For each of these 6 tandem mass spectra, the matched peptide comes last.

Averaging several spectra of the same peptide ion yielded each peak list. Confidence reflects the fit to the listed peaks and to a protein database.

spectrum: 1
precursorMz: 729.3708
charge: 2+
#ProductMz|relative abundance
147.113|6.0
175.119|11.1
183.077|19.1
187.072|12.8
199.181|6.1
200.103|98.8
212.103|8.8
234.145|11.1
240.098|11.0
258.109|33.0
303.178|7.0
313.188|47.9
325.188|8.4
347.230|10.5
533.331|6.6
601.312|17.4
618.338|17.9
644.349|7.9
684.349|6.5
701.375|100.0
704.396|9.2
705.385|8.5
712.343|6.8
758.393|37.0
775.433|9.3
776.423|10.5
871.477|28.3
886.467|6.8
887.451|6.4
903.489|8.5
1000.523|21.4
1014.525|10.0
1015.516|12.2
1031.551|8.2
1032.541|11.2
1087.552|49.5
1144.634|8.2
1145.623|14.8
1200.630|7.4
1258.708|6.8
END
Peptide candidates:
1) EGALSEINNNLQR | 99%
Peak identities: {"1087.552": "y9", "758.393": "y6", "258.109": "b3", "871.477": "y7", "1000.523": "y8", "187.072": "b2", "175.119": "y1", "240.098": "b3-H2O", "644.349": "y5", "1200.630": "y10", "303.178": "y2"}

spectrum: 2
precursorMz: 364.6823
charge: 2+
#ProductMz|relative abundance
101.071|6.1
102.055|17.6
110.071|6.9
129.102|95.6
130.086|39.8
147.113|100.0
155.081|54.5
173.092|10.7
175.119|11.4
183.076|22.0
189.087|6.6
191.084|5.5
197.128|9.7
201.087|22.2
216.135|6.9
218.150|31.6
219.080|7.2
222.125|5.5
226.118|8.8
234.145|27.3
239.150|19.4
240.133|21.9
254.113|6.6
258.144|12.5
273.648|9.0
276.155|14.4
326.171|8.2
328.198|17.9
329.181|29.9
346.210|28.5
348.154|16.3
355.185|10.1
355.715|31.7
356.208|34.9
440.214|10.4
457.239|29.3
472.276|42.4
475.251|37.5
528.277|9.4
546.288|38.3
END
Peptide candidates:
1) E(pyro)AAEQAK | 99%
Peak identities: {"147.113": "y1", "129.102": "y1-H2O", "155.081": "a2", "130.086": "y1-NH3", "546.288": "y5", "475.251": "y4", "218.150": "y2", "329.181": "y3-NH3", "457.239": "y4-H2O", "346.210": "y3", "201.087": "internal-AE", "183.076": "b2", "328.198": "y3-H2O", "102.055": "Imm-E", "173.092": "internal-AE-CO", "528.277": "y5-H2O", "273.648": "y5^2+", "226.118": "a3", "254.113": "b3", "101.071": "Imm-Q"}

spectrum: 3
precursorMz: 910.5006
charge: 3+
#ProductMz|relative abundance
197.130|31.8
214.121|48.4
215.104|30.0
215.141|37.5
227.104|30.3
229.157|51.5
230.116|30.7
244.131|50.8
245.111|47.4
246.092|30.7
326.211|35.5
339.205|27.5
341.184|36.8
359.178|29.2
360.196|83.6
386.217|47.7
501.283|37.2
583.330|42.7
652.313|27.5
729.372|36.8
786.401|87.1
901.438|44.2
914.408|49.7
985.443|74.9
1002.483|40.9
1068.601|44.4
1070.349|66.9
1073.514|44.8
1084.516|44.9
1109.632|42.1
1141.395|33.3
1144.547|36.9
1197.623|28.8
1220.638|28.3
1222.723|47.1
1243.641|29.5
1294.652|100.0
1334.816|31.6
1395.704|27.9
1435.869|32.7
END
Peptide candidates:
1) DVLPLSRLDVLITPLVAFDEYGQR | 90%
Peak identities: {"1294.652": "y11", "985.443": "y8", "914.408": "y7", "1084.516": "y9", "1435.869": "b13", "1334.816": "b12", "215.104": "b2", "1395.704": "y12", "652.313": "y5"}

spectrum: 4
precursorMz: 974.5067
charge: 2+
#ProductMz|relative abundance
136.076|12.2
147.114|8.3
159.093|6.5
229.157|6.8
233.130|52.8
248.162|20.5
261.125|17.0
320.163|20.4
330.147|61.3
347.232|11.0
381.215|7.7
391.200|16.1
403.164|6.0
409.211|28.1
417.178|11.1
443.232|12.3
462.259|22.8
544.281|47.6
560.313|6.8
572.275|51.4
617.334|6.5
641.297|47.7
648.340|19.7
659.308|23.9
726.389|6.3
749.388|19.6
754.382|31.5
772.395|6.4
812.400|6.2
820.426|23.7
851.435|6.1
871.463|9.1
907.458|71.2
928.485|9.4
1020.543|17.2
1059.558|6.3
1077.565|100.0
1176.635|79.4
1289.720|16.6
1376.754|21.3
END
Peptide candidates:
1) E(pyro)ISPYSIVGLSATWDVTK | 99%
Peak identities: {"1077.565": "y10", "1176.635": "y11", "907.458": "y8", "233.130": "internal-PY-CO", "572.275": "b5", "641.297": "b6-H2O", "544.281": "a5", "754.382": "b7-H2O", "409.211": "b4", "659.308": "b6", "820.426": "y7", "462.259": "y4", "1376.754": "y13", "248.162": "y2", "648.340": "y5", "749.388": "y6", "1020.543": "y9", "261.125": "internal-PY", "1289.720": "y12", "391.200": "b4-H2O", "136.076": "Imm-Y", "347.232": "y3", "928.485": "b9", "871.463": "b8", "147.114": "y1", "381.215": "a4", "560.313": "internal-PYSIV", "159.093": "Imm-W", "617.334": "internal-PYSIVG", "772.395": "b7", "1059.558": "y10-H2O", "403.164": "internal-TWD"}

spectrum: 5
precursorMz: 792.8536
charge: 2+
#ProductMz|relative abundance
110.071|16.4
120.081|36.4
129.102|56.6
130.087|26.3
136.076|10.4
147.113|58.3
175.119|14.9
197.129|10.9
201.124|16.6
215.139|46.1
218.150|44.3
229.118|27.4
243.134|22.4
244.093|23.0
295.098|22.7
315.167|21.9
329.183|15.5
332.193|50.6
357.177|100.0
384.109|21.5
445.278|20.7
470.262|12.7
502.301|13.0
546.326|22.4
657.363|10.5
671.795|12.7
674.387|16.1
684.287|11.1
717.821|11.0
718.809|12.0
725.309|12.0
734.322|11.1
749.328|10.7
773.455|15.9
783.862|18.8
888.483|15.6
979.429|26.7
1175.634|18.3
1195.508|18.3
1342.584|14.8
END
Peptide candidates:
1) EIFSEN(deam)GFHSASMK | 90%
Peak identities: {"147.113": "y1", "129.102": "y1-H2O", "215.139": "a2", "120.081": "Imm-F", "979.429": "y9", "130.087": "y1-NH3", "243.134": "b2", "783.862": "p-H2O^2+", "1195.508": "y11", "110.071": "Imm-H", "1342.584": "y12", "671.795": "y12^2+"}

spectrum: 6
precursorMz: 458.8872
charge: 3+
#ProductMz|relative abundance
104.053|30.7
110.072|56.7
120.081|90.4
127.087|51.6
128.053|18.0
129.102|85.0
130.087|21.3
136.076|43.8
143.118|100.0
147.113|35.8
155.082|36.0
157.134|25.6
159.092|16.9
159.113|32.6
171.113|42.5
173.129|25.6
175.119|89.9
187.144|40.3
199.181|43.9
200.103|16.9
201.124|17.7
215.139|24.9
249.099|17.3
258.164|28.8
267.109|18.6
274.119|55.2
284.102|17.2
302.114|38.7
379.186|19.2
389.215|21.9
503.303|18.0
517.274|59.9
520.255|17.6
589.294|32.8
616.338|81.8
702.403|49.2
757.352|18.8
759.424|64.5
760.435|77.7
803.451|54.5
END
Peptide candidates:
1) EHVSFPGTMVDR | 90%
Peak identities: {"120.081": "Imm-F", "175.119": "y1", "110.072": "Imm-H", "104.053": "Imm-M", "389.215": "y3", "379.186": "y7-H2O^2+", "757.352": "y7-H2O", "267.109": "b2", "520.255": "y4", "249.099": "b2-H2O"}

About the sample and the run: Sampled organism(s): Escherichia coli. For these spectra the fragmentation method was HCD.